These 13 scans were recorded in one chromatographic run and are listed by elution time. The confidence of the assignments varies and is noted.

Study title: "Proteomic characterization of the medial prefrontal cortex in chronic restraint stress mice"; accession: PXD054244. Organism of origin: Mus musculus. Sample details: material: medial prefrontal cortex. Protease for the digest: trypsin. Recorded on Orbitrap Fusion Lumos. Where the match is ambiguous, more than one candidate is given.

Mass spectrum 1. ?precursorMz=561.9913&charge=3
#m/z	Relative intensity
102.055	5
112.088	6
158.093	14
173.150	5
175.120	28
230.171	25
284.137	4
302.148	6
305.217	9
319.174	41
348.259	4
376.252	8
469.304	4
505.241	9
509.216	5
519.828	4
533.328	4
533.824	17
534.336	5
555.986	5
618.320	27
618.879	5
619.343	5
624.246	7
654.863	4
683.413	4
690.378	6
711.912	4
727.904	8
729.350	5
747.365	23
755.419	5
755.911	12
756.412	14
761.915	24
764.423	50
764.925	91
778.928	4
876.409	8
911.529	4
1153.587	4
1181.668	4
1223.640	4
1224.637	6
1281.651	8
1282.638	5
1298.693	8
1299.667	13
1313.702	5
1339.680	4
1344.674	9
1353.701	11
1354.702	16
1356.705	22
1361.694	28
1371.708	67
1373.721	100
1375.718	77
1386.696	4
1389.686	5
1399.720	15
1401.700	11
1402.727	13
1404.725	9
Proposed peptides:
1) (+304.21)-AK(+304.21)EELGEGSR	99%
Bond coverage: 9 of 9
Explained peaks: {"319.174": "y3", "175.120": "y1", "618.320": "y6", "747.365": "y7", "533.824": "b4²⁺", "158.093": "y1-NH3", "505.241": "y5", "305.217": "tag ion", "876.409": "y8", "376.252": "b1", "112.088": "R-NH3 immonium", "302.148": "y3-NH3", "102.055": "E immonium", "618.879": "b6²⁺", "729.350": "y7-H2O", "755.419": "b9²⁺", "555.986": "parent-H2O³⁺", "711.912": "b8²⁺", "654.863": "y9²⁺", "469.304": "b3²⁺", "348.259": "a1"}

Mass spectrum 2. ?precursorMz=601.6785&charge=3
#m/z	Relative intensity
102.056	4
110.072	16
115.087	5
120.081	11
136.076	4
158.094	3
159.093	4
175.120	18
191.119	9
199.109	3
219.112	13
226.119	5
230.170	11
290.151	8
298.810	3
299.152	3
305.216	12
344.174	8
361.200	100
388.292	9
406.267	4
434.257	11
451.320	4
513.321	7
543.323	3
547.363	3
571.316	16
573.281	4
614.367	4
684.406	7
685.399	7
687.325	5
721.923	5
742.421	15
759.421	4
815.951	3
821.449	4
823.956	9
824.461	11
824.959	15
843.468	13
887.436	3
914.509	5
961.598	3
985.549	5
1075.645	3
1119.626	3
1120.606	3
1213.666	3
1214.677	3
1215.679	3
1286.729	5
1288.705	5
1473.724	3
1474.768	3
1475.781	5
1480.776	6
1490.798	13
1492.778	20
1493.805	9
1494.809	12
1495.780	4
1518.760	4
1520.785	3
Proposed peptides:
1) (+304.21)-EHIK(+304.21)NPDWR	99%
Bond coverage: 7 of 8
Explained peaks: {"361.200": "y2", "175.120": "y1", "110.072": "H immonium", "571.316": "b2", "305.216": "tag ion", "434.257": "b1", "344.174": "y2-NH3", "685.399": "y8²⁺", "684.406": "b3", "721.923": "b7²⁺", "687.325": "y5", "573.281": "y4", "102.056": "E immonium", "159.093": "W immonium", "406.267": "a1", "1119.626": "y6", "1215.679": "y7-NH3", "158.094": "y1-NH3", "543.323": "a2"}

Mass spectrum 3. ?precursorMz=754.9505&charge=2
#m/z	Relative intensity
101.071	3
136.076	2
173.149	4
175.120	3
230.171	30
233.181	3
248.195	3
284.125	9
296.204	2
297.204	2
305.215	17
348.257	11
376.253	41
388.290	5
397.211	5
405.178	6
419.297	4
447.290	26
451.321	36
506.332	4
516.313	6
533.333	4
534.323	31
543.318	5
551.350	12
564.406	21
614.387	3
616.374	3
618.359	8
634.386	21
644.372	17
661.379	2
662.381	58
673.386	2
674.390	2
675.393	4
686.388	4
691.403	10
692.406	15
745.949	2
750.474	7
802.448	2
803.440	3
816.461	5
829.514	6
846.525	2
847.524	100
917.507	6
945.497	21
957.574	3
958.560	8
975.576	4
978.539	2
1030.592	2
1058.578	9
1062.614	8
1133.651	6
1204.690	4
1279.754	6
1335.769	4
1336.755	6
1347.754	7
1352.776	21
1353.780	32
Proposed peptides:
1) (+304.21)-AASQPGELK(+304.21)	99%
Bond coverage: 8 of 8
Explained peaks: {"847.524": "y5", "662.381": "b4", "376.253": "b1", "451.321": "y1", "534.323": "b3", "447.290": "b2", "564.406": "y2", "634.386": "a4", "945.497": "b7", "644.372": "b4-H2O", "305.215": "tag ion", "348.257": "a1", "284.125": "internal-PGE", "1058.578": "b8", "958.560": "y6-NH3", "1062.614": "y7", "750.474": "y4", "1133.651": "y8", "516.313": "b3-H2O", "829.514": "y5-H2O", "917.507": "a7", "816.461": "b6", "397.211": "internal-PGEL", "419.297": "a2", "506.332": "a3", "975.576": "y6", "957.574": "y6-H2O", "101.071": "Q immonium", "1030.592": "a8", "745.949": "parent-H2O²⁺"}

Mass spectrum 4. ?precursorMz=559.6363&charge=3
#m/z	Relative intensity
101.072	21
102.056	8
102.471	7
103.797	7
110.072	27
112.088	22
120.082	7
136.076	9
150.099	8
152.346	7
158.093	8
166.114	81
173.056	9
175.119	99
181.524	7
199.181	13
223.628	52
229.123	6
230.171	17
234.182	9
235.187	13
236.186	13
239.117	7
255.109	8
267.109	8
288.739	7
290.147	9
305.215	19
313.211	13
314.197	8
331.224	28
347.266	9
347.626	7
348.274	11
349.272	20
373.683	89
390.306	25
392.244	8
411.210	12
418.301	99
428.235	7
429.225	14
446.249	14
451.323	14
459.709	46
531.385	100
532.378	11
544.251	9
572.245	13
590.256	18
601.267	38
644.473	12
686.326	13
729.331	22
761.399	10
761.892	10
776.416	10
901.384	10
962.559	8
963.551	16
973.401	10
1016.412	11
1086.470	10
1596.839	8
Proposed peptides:
1) (+304.21)-LLIDGDGAGDDRR	99%
Bond coverage: 8 of 12
Explained peaks: {"531.385": "b2", "418.301": "b1", "175.119": "y1", "373.683": "y7²⁺", "166.114": "y2²⁺", "223.628": "y3²⁺", "459.709": "y9²⁺", "601.267": "y5-NH3", "331.224": "y2", "390.306": "a1", "112.088": "R-NH3 immonium", "729.331": "y7-NH3", "305.215": "tag ion", "446.249": "y3", "429.225": "y3-NH3", "313.211": "y2-H2O", "644.473": "b3", "1016.412": "y10-NH3", "901.384": "y9-NH3", "173.056": "internal-DG", "544.251": "y4-NH3", "158.093": "y1-NH3", "314.197": "y2-NH3", "428.235": "y3-H2O"}

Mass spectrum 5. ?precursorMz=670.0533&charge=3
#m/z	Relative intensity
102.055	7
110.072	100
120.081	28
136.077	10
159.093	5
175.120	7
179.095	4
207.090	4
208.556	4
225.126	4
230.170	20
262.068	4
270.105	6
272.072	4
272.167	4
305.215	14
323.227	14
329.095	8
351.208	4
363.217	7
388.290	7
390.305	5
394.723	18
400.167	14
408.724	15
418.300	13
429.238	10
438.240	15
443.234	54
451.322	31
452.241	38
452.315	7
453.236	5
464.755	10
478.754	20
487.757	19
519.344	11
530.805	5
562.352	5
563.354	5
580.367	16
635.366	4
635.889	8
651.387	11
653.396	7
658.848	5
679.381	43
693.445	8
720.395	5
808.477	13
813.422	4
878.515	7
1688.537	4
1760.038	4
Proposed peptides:
1) (+304.21)-ITC(+57.02)HSALLDLEK(+304.21)	99%
Bond coverage: 10 of 11
Explained peaks: {"110.072": "H immonium", "443.234": "b5-H2O²⁺", "679.381": "b3", "452.241": "b5²⁺", "451.322": "y1", "478.754": "b6-H2O²⁺", "487.757": "b6²⁺", "580.367": "y2", "408.724": "b4²⁺", "305.215": "tag ion", "808.477": "y4", "418.300": "b1", "651.387": "a3", "519.344": "b2", "693.445": "y3", "102.055": "E immonium", "390.305": "a1", "562.352": "y2-H2O"}

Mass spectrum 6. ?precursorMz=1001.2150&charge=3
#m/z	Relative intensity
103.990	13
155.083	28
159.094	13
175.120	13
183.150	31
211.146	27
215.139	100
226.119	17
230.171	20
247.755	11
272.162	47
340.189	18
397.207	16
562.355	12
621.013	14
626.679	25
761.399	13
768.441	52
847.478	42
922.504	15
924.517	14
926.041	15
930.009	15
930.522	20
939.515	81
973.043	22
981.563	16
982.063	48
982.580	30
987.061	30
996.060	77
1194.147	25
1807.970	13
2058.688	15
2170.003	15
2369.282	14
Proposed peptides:
1) (+304.21)-K(+304.21)EERPTADSAPSLPLEGITEGPV	90%
Bond coverage: 7 of 22
Explained peaks: {"215.139": "y2", "939.515": "b12²⁺", "996.060": "b13²⁺", "768.441": "b8²⁺", "272.162": "y3", "847.478": "b10²⁺", "183.150": "internal-LP-CO", "987.061": "b13-H2O²⁺", "155.083": "internal-GP", "211.146": "internal-LP", "1194.147": "b17²⁺", "930.522": "b12-H2O²⁺", "340.189": "internal-PLE", "397.207": "internal-PLEG", "2369.282": "b17-H2O"}

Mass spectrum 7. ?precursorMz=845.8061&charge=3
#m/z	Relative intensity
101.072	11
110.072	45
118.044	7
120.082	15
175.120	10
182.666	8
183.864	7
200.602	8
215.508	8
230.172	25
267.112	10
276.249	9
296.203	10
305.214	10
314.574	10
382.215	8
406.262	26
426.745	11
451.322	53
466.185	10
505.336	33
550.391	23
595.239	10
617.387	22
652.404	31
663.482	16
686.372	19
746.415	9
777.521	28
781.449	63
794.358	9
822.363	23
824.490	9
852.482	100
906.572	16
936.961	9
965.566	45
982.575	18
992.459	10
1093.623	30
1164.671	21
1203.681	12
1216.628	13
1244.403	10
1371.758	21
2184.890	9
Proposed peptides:
1) (+304.21)-TVFEALQAPAC(+57.02)HENLVK(+304.21)	99%
Bond coverage: 13 of 16
Explained peaks: {"852.482": "b5", "781.449": "b4", "451.322": "y1", "965.566": "b6", "110.072": "H immonium", "505.336": "b2", "652.404": "b3", "1093.623": "b7", "777.521": "y4", "406.262": "b1", "550.391": "y2", "1164.671": "b8", "1371.758": "y9", "686.372": "y9²⁺", "906.572": "y5", "663.482": "y3", "120.082": "F immonium", "101.072": "Q immonium", "305.214": "tag ion", "267.112": "internal-HE", "936.961": "b14²⁺", "824.490": "a5"}

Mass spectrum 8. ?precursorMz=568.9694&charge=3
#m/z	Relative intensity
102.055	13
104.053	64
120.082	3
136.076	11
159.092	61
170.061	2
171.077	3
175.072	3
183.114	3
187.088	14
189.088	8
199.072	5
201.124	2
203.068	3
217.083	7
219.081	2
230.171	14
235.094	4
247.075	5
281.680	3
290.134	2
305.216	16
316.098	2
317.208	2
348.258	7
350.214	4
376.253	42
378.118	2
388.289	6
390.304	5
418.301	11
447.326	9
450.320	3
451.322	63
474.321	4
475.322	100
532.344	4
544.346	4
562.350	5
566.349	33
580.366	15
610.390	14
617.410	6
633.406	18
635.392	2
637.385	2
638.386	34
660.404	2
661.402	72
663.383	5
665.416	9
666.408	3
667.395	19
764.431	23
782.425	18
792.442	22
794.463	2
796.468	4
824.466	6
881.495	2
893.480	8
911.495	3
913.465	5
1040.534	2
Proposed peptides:
1) (+304.21)-AVWMMDSEK(+304.21)	90%
Bond coverage: 8 of 8
Explained peaks: {"475.322": "b2", "661.402": "b3", "104.053": "M immonium", "451.322": "y1", "159.092": "W immonium", "376.253": "b1", "792.442": "b4", "667.395": "y3", "782.425": "y4", "633.406": "a3", "305.216": "tag ion", "580.366": "y2", "102.055": "E immonium", "447.326": "a2", "189.088": "internal-SE-CO", "217.083": "internal-SE", "348.258": "a1", "913.465": "y5", "199.072": "internal-SE-H2O", "247.075": "internal-MD", "562.350": "y2-H2O", "281.680": "y2-H2O²⁺", "175.072": "internal-DS-CO", "203.068": "internal-DS", "378.118": "internal-MMD", "219.081": "internal-MD-CO"}

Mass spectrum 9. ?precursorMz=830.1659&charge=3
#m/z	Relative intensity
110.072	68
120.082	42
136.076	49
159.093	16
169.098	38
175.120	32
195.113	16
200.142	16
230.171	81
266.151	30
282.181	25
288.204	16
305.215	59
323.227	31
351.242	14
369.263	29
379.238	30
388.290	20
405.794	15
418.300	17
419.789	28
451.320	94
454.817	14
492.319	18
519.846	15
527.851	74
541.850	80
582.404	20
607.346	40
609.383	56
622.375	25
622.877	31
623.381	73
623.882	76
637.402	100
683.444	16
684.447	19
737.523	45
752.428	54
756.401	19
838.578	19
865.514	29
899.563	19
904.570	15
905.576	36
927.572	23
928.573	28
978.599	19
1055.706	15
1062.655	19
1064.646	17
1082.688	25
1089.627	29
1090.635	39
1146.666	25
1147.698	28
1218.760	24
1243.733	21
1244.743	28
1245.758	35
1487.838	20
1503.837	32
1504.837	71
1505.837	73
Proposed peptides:
1) (+304.21)-K(+304.21)TPFYPPALLDWK(+304.21)	99%
Bond coverage: 9 of 12
Explained peaks: {"637.402": "y2", "451.320": "y1", "541.850": "b4²⁺", "623.882": "b5²⁺ isotope", "623.381": "b5²⁺", "305.215": "tag ion", "752.428": "y3", "136.076": "Y immonium", "737.523": "b1", "120.082": "F immonium", "607.346": "internal-PPALLD", "1245.758": "b5", "622.877": "y8²⁺ isotope", "379.238": "internal-PPAL", "266.151": "internal-PPA", "369.263": "b1²⁺", "865.514": "y4", "1244.743": "parent²⁺", "419.789": "b2²⁺", "622.375": "y8²⁺", "1082.688": "b4", "282.181": "internal-PAL", "1243.733": "y8", "838.578": "b2", "978.599": "y5", "492.319": "internal-PPALL", "159.093": "W immonium"}

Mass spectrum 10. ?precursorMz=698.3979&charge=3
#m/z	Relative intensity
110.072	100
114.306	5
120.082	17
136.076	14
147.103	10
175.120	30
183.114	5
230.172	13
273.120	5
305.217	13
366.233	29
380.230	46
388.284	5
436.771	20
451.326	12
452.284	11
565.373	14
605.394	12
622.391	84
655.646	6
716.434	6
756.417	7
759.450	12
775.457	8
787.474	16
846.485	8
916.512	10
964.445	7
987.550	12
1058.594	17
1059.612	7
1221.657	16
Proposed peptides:
1) (+304.21)-FLGHLYAAEALISLDR	99%
Bond coverage: 11 of 15
Explained peaks: {"110.072": "H immonium", "622.391": "b3", "380.230": "b4²⁺", "175.120": "y1", "436.771": "b5²⁺", "1058.594": "y10", "120.082": "F immonium", "1221.657": "y11", "787.474": "y7", "565.373": "b2", "136.076": "Y immonium", "305.217": "tag ion", "759.450": "b4", "987.550": "y9", "452.284": "b1", "916.512": "y8", "716.434": "y6", "273.120": "y2-NH3"}

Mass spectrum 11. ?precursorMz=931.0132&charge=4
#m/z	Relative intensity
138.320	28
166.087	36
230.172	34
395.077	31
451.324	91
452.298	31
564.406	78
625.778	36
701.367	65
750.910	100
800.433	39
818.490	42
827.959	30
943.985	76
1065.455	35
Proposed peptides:
1) (+304.21)-FPQHTIMAGNVVTGEMVEELILSGADIIK(+304.21)	60%
Explained peaks: {"750.910": "b11²⁺", "451.324": "y1", "564.406": "y2", "943.985": "b15²⁺", "701.367": "b10²⁺", "800.433": "b12²⁺"}

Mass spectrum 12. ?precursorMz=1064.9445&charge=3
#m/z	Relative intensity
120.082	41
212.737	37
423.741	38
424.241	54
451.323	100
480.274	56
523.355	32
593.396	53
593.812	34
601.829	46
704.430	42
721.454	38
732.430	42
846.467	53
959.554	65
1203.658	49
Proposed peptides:
1) (+304.21)-AEVQNLGGELIVSGLDSATSLIQAAK(+304.21)	60%
Explained peaks: {"451.323": "y1", "959.554": "b6", "846.467": "b5", "593.396": "y3", "732.430": "b4", "704.430": "y4-NH3", "721.454": "y4"}

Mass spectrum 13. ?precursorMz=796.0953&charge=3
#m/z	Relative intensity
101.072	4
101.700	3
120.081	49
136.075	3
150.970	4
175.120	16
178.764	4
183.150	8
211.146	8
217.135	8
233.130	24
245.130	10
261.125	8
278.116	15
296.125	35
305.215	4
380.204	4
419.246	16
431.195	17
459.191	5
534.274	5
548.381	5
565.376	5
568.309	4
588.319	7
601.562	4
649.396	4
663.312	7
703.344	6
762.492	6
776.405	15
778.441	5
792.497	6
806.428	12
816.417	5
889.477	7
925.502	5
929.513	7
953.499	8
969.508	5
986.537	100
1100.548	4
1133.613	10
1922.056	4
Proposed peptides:
1) (+304.21)-TLDDGFFPFIILDAINDR	90%
Bond coverage: 6 of 17
Explained peaks: {"120.081": "F immonium", "175.120": "y1", "806.428": "b5", "953.499": "b6", "929.513": "y8", "588.319": "y5", "703.344": "y6", "925.502": "a6", "305.215": "tag ion"}